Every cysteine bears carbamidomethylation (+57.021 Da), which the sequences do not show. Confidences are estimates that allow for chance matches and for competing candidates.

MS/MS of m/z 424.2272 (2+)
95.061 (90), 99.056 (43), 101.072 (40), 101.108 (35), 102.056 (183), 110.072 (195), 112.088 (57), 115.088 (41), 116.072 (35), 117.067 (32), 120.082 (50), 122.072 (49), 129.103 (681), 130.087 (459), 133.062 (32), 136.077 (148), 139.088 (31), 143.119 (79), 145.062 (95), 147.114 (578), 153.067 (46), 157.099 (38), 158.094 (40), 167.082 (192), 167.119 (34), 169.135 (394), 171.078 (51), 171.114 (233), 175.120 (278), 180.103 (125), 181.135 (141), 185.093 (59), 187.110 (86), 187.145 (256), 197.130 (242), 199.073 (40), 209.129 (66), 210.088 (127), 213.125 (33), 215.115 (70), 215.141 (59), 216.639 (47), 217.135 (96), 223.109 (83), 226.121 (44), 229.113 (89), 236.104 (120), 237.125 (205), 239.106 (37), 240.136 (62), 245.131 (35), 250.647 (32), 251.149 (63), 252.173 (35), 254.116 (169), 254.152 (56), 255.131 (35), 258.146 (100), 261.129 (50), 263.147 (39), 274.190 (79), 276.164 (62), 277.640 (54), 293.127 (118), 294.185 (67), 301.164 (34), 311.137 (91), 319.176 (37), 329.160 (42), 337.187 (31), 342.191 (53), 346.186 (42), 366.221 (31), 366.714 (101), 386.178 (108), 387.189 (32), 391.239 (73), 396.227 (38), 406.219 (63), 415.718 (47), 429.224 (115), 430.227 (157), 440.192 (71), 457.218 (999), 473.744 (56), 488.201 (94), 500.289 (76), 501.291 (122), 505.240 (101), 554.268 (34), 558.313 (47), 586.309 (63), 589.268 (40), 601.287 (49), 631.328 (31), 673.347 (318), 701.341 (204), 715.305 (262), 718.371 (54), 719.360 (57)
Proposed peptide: DRGQPFK (prob. 0.95)
Modifications: none
Molecular formula: C37H58N12O11
Calculated mass: 846.4348 Da
Mass error: +5.9 ppm
Intensity explained: 38%
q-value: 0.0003
Taxon: Bombyx mori
Observed mass: 846.440 Da
Order not shown by the fragments: R2-G3
Matched peaks: 457.218 (b4), 129.103 (y1-18), 147.114 (y1), 130.087 (y1-17), 673.347 (a6), 701.341 (b6), 429.224 (a4), 366.714 (y6(2+)), 229.113 (b4(2+)), 391.239 (y3), 440.192 (b4-17), 294.185 (y2), 112.088 (imm R-17), 277.640 (b5(2+)), 342.191 (internal-RGQ), 120.082 (imm F), 415.718 (p-17(2+)), 329.160 (b3), 101.072 (imm Q), 101.108 (imm K), 301.164 (a3), 554.268 (b5)

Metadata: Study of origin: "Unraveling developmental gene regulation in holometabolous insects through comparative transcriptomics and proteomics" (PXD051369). Organism of origin: Bombyx mori. The sample: material: whole animal; time: egg, freshly laid (white); stage: egg. The proteins were cleaved with trypsin. Acquisition details: instrument Orbitrap Exploris 480, fragmentation HCD.